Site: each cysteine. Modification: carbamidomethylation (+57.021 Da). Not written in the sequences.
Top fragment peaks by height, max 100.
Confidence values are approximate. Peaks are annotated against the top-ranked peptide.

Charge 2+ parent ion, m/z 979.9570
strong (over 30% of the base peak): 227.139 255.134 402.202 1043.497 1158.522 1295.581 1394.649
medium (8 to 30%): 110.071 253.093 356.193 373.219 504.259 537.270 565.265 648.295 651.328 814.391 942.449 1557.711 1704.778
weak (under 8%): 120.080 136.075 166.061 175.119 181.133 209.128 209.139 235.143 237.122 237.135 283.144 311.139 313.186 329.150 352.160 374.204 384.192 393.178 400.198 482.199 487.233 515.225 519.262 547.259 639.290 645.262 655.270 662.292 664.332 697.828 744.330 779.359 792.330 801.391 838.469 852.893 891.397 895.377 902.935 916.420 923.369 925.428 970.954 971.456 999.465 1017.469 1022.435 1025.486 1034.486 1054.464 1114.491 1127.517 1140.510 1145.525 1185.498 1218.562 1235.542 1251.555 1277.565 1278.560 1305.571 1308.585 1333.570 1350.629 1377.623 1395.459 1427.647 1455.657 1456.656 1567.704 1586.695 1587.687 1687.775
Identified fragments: 175.119 y1 | 373.219 y3 | 504.259 y4 | 651.328 y5 | 814.391 y6 | 942.449 y7 | 1043.497 y8 | 1158.522 y9 | 1295.581 y10 | 648.295 y10²⁺ | 1394.649 y11 | 697.828 y11²⁺ | 1557.711 y12 | 779.359 y12²⁺ | 1704.778 y13 | 852.893 y13²⁺ | 255.134 b2 | 402.202 b3 | 565.265 b4 | 664.332 b5 | 801.391 b6 | 916.420 b7 | 1017.469 b8 | 1145.525 b9 | 1308.585 b10 | 1455.657 b11 | 1586.695 b12 | 356.193 y3-NH3 | 487.233 y4-NH3 | 925.428 y7-NH3 | 1025.486 y8-H2O | 1140.510 y9-H2O | 1277.565 y10-H2O | 1278.560 y10-NH3 | 639.290 y10-H2O²⁺ | 1377.623 y11-NH3 | 237.122 b2-H2O | 384.192 b3-H2O | 547.259 b4-H2O | 1127.517 b9-H2O | 227.139 a2 | 374.204 a3 | 537.270 a4 | 970.954 precursor-H2O²⁺ | 209.139 int VH-CO | 237.135 int VH | 253.093 int HD | 283.144 int FY-CO | 311.139 int FY | 352.160 int VHD | 393.178 int TQY | 400.198 int YVH | 482.199 int HDTQ | 515.225 int YVHD | 110.071 Imm-H | 120.080 Imm-F | 136.075 Imm-Y | 971.456 precursor-H2O²⁺+i | 1456.656 b11+i | 1587.687 b12+i
Assignment: (+26)-EVFYVHDTQYFMPTR
Confidence: strong, 85%
Bond coverage: 12 of 14
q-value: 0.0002
Neutral mass: 1957.899 Da
Order not shown by the fragments: E1-V2, P13-T14

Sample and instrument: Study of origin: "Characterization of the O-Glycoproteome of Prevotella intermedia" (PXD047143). The analysed material came from Prevotella intermedia ATCC 25611 = DSM 20706. Conditions of this sample: strain: ATCC 25611. The digest was prepared with trypsin. The instrument was Orbitrap Fusion Lumos.